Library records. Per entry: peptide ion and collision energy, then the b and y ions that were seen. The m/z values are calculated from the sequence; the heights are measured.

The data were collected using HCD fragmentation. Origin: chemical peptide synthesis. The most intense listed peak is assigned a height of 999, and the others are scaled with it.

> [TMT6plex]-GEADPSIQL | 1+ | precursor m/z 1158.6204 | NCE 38
287.1917 60 "b1"
416.2343 250 "b2"
487.2714 140 "b3"
557.3293 10 "y5"
602.2983 999 "b4"
699.3511 30 "b5"
786.3831 130 "b6"
899.4672 30 "b7"
1027.5258 20 "b8"

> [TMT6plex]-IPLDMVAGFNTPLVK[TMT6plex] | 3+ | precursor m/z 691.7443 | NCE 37
343.2543 420 "b1"
376.2757 460 "y1"
475.3441 450 "y2"
553.3911 30 "b3"
588.4282 190 "y3"
668.4180 529 "b4"
685.4810 999 "y4"
786.5287 100 "y5"
799.4586 619 "b5"
898.5269 230 "b6"
900.5716 90 "y6"
969.5640 170 "b7"
1026.5856 300 "b8"
1173.6539 60 "b9"
1287.6969 40 "b10"

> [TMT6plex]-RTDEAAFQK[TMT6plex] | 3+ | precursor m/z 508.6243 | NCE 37
301.6766 999 "b3 2+"
366.1979 280 "b4 2+"
376.2757 769 "y1"
401.7165 230 "b5 2+"
437.2350 300 "b6 2+"
504.3343 529 "y2"
510.7692 140 "b7 2+"
574.7985 90 "b8 2+"
651.4027 330 "y3"
722.4398 150 "y4"
873.4628 160 "b6"
922.5195 170 "y6"

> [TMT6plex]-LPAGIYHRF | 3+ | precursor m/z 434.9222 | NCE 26
166.0863 30 "y1"
230.1268 80 "y3 2+"
311.6584 230 "y4 2+"
322.1874 50 "y2"
343.2543 320 "b1"
368.2005 30 "y5 2+"
396.7112 50 "y6 2+"
440.3070 10 "b2"
459.2463 390 "y3"
480.7561 30 "y8 2+"
491.2896 10 "b7 2+"
511.3441 120 "b3"
568.3656 999 "b4"
622.3096 859 "y4"
681.4497 300 "b5"
735.3937 50 "y5"
792.4152 130 "y6"
844.5130 30 "b6"
863.4523 30 "y7"

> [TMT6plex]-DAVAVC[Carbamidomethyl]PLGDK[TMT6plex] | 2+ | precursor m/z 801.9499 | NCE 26
345.1971 340 "b1"
376.2757 999 "y1"
379.7341 40 "y5 2+"
416.2343 290 "b2"
459.7495 40 "y6 2+"
491.3027 90 "y2"
515.3027 609 "b3"
548.3242 260 "y3"
586.3398 649 "b4"
661.4082 40 "y4"
685.4082 719 "b5"
758.4610 729 "y5"
845.4388 529 "b6"
918.4916 719 "y6"
1017.5601 410 "y7"
1055.5757 150 "b8"
1088.5972 529 "y8"
1112.5972 30 "b9"
1187.6655 160 "y9"
1227.6241 539 "b10"
1258.7026 200 "y10"

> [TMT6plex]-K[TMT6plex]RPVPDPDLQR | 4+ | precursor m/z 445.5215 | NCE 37
175.1190 160 "y1"
248.5146 20 "b2 3+"
280.8655 20 "b3 3+"
294.2177 20 "b1 2+"
303.1775 50 "y2"
313.8883 40 "b4 3+"
314.6743 50 "y5 2+"
346.2392 80 "b5 3+"
372.2682 20 "b2 2+"
384.5815 999 "b6 3+"
416.2616 310 "y3"
416.9325 20 "b7 3+"
420.7946 20 "b3 2+"
455.2748 150 "b8 3+"
470.3288 50 "b4 2+"
518.8552 20 "b5 2+"
531.2885 160 "y4"
576.3687 220 "b6 2+"
628.3413 569 "y5"
682.4086 110 "b8 2+"
743.3682 20 "y6"
840.4210 20 "y7"

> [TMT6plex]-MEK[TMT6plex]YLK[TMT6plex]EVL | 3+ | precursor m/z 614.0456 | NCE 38
132.1019 120 "y1"
231.1703 320 "y2"
361.2107 559 "b1"
424.2592 599 "b3 2+"
490.2533 599 "b2"
505.7909 519 "b4 2+"
562.3329 679 "b5 2+"
675.9417 759 "y7 2+"
717.4708 719 "y4"
740.4630 999 "y8 2+"
740.9619 719 "b6 2+"
805.4832 240 "b7 2+"
830.5549 440 "y5"
847.5112 120 "b3"
993.6182 400 "y6"
1010.5745 160 "b4"
1123.6586 200 "b5"

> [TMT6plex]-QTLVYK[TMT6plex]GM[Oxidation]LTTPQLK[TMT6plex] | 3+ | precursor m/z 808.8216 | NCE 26
358.2288 333 "b1"
376.2757 333 "y1"
596.3787 333 "b6 2+"
714.4711 999 "y4"
754.9492 333 "b9 2+"
805.4730 333 "b10 2+"
815.5188 333 "y5"
855.9969 666 "b11 2+"

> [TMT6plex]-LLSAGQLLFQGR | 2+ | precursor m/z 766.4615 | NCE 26
175.1190 160 "y1"
232.1404 110 "y2"
343.2543 999 "b1"
360.1990 130 "y3"
456.3383 779 "b2"
507.2674 230 "y4"
543.3704 280 "b3"
614.4075 300 "b4"
620.3515 130 "y5"
671.4290 100 "b5"
733.4355 140 "y6"
799.4875 250 "b6"
861.4941 90 "y7"
912.5716 260 "b7"
918.5156 390 "y8"
989.5527 300 "y9"
1025.6556 450 "b8"
1076.5847 799 "y10"
1172.7241 220 "b9"
1189.6688 979 "y11"
1300.7826 120 "b10"
1357.8041 100 "b11"